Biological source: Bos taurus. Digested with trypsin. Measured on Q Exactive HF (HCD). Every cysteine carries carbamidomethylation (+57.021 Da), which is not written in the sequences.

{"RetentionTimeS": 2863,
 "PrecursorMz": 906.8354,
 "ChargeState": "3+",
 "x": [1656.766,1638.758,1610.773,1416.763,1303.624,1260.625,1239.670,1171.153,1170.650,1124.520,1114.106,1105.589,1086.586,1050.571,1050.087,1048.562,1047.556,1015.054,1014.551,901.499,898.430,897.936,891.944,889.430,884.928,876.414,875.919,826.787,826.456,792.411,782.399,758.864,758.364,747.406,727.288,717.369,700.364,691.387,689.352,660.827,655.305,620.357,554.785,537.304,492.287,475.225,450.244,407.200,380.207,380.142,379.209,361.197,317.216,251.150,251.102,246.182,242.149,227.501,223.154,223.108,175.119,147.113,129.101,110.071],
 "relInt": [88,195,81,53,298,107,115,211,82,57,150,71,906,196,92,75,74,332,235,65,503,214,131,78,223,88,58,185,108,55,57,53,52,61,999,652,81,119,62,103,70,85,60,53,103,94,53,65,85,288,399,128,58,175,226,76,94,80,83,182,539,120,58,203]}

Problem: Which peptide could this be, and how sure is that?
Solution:
  LQHLQAPLSWELVRPHIYGYAVK - 99%

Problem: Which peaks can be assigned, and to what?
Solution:
* 110.071 = immonium H
* 129.101 = y1-18
* 147.113 = y1
* 242.149 = b2
* 246.182 = y2
* 317.216 = y3
* 361.197 = b3-18
* 379.209 = b3
* 450.244 = internal HLQA
* 492.287 = b4
* 537.304 = y5
* 620.357 = b5
* 691.387 = b6
* 700.364 = y6
* 826.456 = y21^3
* 826.787 = y21^3 isotope
* 1014.551 = y17^2
* 1015.054 = y17^2 isotope
* 1047.556 = y9
* 1048.562 = y9 isotope
* 1050.087 = y18^2
* 1105.589 = y19-17^2
* 1114.106 = y19^2
* 1170.650 = y20^2
* 1171.153 = y20^2 isotope
* 1416.763 = b12